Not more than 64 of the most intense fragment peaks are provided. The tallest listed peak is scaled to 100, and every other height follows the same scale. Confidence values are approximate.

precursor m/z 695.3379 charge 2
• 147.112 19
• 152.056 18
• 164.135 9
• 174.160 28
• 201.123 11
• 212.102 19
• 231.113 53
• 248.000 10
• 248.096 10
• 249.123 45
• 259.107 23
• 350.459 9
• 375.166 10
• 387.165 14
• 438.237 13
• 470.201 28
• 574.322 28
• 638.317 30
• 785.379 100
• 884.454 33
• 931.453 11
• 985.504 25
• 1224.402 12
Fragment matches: y1 at 147.112, y4 at 438.237, y6 at 638.317, y7 at 785.379, y8 at 884.454, y9 at 985.504, b2-H2O at 259.107, b3-H2O at 387.165, a2 at 249.123, internal TV at 201.123
Candidates, best first:
* EFQTVFAESGFK - confident, 99%
Modifications: none | Formula: C65H92N14O20 | Theoretical neutral mass: 1388.6612 Da | Precursor error: +0.0 ppm | Share of listed intensity explained: 56% | Bonds covered: 6 of 11 | From protein: U5 small nuclear ribonucleoprotein 200 kDa helicase (snrp-200, Q9U2G0) | Residues: 1309-1320 | Species: Caenorhabditis elegans | Stretches of unproven order: E1-Q3, A7-E8, S9-F11

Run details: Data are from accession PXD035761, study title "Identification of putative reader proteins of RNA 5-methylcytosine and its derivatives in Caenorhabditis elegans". Sampled organism(s): Caenorhabditis elegans. Sample details: material: whole worm lysate, RNA bait pulldown; time: gravid adult; medium: NGM plates with E. coli HB101. Cleavage enzyme: trypsin. Acquisition instrument: Q Exactive. Multiply charged fragments may be listed at their singly charged m/z, since the data were charge-deconvoluted.